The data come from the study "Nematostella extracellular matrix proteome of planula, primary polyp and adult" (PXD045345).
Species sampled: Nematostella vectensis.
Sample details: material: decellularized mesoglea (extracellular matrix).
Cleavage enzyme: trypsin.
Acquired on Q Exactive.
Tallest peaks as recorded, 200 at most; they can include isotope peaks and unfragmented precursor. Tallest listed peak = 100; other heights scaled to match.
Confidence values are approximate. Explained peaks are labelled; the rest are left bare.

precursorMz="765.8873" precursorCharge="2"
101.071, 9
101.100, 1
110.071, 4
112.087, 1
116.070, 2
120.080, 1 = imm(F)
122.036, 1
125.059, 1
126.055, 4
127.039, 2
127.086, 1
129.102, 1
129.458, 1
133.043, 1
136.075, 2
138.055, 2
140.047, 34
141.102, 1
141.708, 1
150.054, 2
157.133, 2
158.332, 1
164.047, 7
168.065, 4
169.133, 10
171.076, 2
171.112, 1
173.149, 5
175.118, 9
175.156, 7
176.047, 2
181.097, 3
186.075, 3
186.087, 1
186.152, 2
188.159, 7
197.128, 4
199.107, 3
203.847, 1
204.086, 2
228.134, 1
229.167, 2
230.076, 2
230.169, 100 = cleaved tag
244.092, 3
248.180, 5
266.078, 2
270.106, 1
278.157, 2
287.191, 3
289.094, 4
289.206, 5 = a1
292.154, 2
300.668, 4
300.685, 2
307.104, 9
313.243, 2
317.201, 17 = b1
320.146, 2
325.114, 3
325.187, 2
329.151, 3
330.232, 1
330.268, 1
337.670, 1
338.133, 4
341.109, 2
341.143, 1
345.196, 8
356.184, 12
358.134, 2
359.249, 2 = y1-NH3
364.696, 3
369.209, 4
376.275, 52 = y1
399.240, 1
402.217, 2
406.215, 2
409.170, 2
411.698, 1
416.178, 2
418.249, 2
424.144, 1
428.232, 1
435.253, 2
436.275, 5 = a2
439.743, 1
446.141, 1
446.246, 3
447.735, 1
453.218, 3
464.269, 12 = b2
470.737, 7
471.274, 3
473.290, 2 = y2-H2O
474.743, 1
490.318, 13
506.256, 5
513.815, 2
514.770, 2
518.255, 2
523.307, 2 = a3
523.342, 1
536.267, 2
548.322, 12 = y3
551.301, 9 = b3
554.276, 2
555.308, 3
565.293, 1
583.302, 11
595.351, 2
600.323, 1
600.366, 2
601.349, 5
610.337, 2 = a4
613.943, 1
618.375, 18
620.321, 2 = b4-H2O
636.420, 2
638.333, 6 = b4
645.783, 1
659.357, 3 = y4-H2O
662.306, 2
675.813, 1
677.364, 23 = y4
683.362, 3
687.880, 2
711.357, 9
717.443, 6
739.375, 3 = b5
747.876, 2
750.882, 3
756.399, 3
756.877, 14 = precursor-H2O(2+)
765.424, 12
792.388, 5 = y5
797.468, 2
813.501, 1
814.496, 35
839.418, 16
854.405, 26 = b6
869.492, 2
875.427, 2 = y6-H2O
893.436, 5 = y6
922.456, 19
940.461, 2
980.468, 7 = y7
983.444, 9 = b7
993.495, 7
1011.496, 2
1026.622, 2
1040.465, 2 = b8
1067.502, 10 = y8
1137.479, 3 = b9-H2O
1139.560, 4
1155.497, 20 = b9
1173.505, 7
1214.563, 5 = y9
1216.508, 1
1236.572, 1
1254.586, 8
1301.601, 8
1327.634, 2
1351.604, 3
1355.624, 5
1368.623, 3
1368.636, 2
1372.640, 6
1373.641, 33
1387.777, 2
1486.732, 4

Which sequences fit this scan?
(+229.16)-SFSSTDEGDK(+229.16)
Chance of being right: 99%

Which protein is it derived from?
Ig-like domain-containing protein (NEMVEDRAFT_v1g246645, A7SPS4), residues 399 to 408.

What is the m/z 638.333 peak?
The ion b4 accounts for m/z 638.333: the first 4 residues (SFSS), charge 1+.